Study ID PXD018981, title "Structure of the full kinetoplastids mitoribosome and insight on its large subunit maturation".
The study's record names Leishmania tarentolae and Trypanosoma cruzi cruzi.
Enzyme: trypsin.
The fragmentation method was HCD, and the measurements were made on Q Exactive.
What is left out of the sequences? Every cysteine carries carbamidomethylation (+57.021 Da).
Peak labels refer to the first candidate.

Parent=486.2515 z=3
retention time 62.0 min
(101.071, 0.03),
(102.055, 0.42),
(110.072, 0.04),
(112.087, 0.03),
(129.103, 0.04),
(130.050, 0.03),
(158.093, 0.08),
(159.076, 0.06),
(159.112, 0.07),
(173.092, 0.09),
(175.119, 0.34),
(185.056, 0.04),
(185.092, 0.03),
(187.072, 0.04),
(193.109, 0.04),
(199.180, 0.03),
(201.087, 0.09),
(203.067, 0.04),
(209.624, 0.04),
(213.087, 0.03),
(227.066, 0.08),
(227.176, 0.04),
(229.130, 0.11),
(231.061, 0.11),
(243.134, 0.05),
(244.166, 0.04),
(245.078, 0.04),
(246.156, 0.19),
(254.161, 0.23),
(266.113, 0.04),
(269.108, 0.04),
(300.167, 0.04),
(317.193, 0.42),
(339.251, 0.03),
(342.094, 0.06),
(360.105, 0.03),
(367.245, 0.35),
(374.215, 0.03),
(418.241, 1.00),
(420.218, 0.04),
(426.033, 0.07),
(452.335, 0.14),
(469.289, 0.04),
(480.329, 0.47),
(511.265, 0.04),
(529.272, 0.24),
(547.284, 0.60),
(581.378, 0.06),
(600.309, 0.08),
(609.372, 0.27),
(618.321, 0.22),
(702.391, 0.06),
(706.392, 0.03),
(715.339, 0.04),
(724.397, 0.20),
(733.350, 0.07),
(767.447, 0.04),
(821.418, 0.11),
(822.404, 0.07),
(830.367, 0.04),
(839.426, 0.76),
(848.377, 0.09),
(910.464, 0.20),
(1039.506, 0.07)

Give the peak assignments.
ion	m/z
y1	175.119
y2	246.156
y3	317.193
y4	418.241
y4++	209.624
y5	547.284
y6	618.321
y7	733.350
y8	848.377
b2	254.161
b3	367.245
b4	480.329
b5	609.372
b6	724.397
b7	839.426
b7++	420.218
b8	910.464
b9	1039.506
y1-NH3	158.093
y2-NH3	229.130
y3-NH3	300.167
y5-H2O	529.272
y6-H2O	600.309
y7-H2O	715.339
y8-H2O	830.367
b6-H2O	706.392
b7-H2O	821.418
b7-NH3	822.404
a3	339.251
a4	452.335
a5	581.378
int(DA-CO)	159.076
int(TA)	173.092
int(DA)	187.072
int(LL-CO)	199.180
int(AE)	201.087
int(DD-CO)	203.067
int(ED-H2O)	227.066
int(LL)	227.176
int(DD)	231.061
int(LE)	243.134
int(ED)	245.078
int(EDD-H2O)	342.094
int(EDD)	360.105
immonium E	102.055
immonium R-NH3	112.087

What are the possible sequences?
1. RPLLEDDAETAAR (0.99)

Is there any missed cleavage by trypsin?
None present.